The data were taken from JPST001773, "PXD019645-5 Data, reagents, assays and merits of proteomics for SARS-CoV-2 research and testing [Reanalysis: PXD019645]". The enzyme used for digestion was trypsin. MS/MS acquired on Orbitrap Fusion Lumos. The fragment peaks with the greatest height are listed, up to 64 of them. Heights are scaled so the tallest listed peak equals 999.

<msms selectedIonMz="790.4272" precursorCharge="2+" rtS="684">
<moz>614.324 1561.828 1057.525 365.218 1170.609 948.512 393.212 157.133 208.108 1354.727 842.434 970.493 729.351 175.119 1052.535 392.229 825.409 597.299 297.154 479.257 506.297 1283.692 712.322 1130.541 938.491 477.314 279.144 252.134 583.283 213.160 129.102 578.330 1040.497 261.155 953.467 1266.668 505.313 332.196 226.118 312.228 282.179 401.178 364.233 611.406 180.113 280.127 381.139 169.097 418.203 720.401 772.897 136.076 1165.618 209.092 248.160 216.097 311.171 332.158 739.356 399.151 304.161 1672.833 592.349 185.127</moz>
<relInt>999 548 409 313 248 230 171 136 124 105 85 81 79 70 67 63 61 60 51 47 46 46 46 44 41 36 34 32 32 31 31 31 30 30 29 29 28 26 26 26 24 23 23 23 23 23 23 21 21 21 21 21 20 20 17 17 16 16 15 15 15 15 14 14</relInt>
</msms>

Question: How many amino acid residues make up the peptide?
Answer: A total of 14 residues.

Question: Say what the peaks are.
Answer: y1+ +R 175.119, y2+ +E 304.161, y3+ +N 418.203, y5+ +PV 614.324, y6+ +D 729.351, y7+ +L 842.434, y8+ +Q 970.493, y9+ +S 1057.525, y10+ +I 1170.609, y11+ +I 1283.692, y12+ +A 1354.727, b2+ +QP 226.118, b3+ +A 297.154, y3-NH3+ 401.178, y5-NH3+ 597.299, y6-NH3+ 712.322, y7-NH3+ 825.409, y8-NH3+ 953.467, y9-NH3+ 1040.497, y11-NH3+ 1266.668, b2-H2O+ 208.108, b2-NH3+ 209.092, b3-H2O+ 279.144, b3-NH3+ 280.127, b4-H2O+ 392.229, b4-NH3+ 393.212, b5-H2O+ 505.313, b5-NH3+ 506.297, b6-H2O+ 592.349, b7-H2O+ 720.401, b9-H2O+ 948.512, int(AI-CO) 157.133, int(PA) 169.097, int(AI) 185.127, int(SQ) 216.097, int(PAI) 282.179, int(PVN) 311.171

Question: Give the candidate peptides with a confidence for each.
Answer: QPAIISQLDPVNER
Assignment confidence: confident, 99%
Next best: none

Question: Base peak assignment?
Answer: At m/z 614.324 the ion is y5+, which denotes the last 5 residues (PVNER), charge 1+.